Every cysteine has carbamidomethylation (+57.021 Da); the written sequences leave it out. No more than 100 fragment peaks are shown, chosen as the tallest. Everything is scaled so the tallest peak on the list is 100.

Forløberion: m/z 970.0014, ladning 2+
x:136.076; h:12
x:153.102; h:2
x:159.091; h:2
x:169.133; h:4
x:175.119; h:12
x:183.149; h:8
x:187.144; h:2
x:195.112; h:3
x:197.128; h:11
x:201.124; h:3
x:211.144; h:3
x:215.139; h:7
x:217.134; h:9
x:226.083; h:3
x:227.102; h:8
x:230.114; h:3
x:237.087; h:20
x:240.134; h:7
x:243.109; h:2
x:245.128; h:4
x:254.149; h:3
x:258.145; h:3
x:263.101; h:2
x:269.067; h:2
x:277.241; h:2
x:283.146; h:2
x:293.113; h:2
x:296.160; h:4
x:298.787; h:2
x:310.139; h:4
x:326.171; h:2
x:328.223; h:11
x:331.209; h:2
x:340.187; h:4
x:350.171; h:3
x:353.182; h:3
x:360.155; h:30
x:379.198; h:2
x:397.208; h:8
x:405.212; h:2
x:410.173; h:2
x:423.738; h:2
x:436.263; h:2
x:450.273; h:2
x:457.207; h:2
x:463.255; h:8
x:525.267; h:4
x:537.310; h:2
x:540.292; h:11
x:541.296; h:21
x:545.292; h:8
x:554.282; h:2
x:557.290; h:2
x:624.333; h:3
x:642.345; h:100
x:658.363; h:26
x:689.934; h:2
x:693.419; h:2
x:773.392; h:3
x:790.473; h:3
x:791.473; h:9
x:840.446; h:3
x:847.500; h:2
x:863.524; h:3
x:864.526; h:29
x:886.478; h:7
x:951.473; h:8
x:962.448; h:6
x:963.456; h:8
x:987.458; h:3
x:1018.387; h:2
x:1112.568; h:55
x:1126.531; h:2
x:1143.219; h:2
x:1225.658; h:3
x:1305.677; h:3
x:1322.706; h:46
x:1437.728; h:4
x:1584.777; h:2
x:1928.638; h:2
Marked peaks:
175.12 → y1
240.13 → b2-H2O
258.15 → b2
326.17 → int(DPL)
331.21 → y3
340.19 → int(LPE)
360.16 → int(PFD)
457.21 → int(PFDP)
554.28 → int(PEIDV)
658.36 → y6
773.39 → y7
886.48 → y8
1112.57 → y10
1225.66 → y11
1305.68 → y12-NH3
1322.71 → y12
1437.73 → y13
Peptide candidates:
1) EKPFDPLPEIDVNNGVR (confident, 99%)
Modified residues: none
Formula: C86H135N23O28
Matched intensity: 34%
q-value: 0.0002
Order not fixed by the main ion series: E1-K2, P3-F4, P8-E9, V12-N14, G15-V16

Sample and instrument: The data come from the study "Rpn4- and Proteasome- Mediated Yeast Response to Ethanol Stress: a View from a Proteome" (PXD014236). The specimen is from Saccharomyces cerevisiae. Experimental condition: medium: YPD. Digestion was done with trypsin. These spectra were measured on Q Exactive HF.